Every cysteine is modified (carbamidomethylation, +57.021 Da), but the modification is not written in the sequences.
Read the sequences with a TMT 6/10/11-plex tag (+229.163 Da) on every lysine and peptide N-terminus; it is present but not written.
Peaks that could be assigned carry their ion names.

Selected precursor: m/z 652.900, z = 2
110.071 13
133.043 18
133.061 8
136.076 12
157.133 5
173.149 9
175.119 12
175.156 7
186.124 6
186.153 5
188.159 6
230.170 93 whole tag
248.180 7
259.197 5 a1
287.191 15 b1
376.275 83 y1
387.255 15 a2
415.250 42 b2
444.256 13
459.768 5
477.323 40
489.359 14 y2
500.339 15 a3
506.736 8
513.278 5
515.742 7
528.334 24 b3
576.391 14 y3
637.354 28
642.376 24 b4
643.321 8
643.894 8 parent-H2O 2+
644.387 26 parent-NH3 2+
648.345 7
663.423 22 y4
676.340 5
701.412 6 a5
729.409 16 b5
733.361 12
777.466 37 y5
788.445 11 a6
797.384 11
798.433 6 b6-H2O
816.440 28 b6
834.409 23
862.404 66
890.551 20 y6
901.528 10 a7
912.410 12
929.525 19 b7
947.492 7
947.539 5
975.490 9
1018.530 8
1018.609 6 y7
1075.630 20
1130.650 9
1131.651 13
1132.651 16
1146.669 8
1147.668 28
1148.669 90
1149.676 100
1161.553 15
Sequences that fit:
* GQINSSIK (confidence 99%)
Monoisotopic mass: 1303.7865 Da
Explained intensity: 45%
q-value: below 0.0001
Source protein: Serpin B5 (Serpinb5, P70124)
Position in protein: 130-137
Protein's organism: Mus musculus
Order not fixed by the main ion series: none

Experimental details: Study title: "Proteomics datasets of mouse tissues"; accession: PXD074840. This one is from Mus musculus. Conditions of this sample: strain: C57BL/6N; sex: male and female mixed in TMT set. Peptides were produced with trypsin as the protease. Tandem mass spectra were obtained on Orbitrap Exploris 240 by means of HCD fragmentation.